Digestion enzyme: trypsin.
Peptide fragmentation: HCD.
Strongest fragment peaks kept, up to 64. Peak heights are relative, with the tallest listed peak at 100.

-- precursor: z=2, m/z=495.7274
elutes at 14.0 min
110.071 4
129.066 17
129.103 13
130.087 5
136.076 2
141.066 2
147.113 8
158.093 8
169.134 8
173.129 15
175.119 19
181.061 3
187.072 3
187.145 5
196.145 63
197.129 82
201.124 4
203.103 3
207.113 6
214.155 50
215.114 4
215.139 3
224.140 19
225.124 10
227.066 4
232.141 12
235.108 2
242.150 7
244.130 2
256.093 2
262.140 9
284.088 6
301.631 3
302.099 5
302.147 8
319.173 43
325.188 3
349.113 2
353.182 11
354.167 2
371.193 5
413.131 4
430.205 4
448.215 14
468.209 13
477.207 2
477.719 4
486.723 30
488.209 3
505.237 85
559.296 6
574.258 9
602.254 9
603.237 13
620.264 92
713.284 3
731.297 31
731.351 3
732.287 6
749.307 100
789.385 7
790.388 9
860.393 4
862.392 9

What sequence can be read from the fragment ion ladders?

The precursor is at m/z 495.7274, its charge is 2+, and its neutral mass is 989.440 Da.

Starting from water plus a proton (19.018), the y series reads from the C-terminus:
y1 175.119: +156.101 = R
y2 232.141: +57.022 = G
y3 319.173: +87.032 = S
y4 448.215: +129.042 = E
y5 505.237: +57.022 = G
y6 620.264: +115.027 = a mass that would fit D
y7 749.307: +129.043 = E
y8 862.392: +113.085 = L/I
What is left from the last y ion to MH+: 128.06 = Q

b-ion series, N-terminus onward, starting at 1.007 (a proton):
b2 242.150: +241.143 = possibly L/I + Q (order not shown)
b3 371.193: +129.043 = E

From these steps alone: QLE{115.027}GESGR. L is written for L/I.

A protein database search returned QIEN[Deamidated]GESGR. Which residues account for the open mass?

115.027: N[Deamidated], 115.027 by calculation
Total: 989.441 Da calculated, 989.440 Da from the precursor.

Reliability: high, 99%
Ions assigned: 175.119 y1, 232.141 y2, 319.173 y3, 448.215 y4, 505.237 y5, 620.264 y6, 749.307 y7, 862.392 y8, 242.150 b2, 371.193 b3, 158.093 y1-NH3, 215.114 y2-NH3, 302.147 y3-NH3, 430.205 y4-H2O, 488.209 y5-NH3, 602.254 y6-H2O, 603.237 y6-NH3, 301.631 y6-H2O 2+, 731.297 y7-H2O, 732.287 y7-NH3, 224.140 b2-H2O, 225.124 b2-NH3, 353.182 b3-H2O, 354.167 b3-NH3, 468.209 b4-H2O, 214.155 a2, 486.723 prec-H2O 2+, 187.072 GE internal, 284.088 EN[Deamidated]G-H2O internal, 302.099 EN[Deamidated]G internal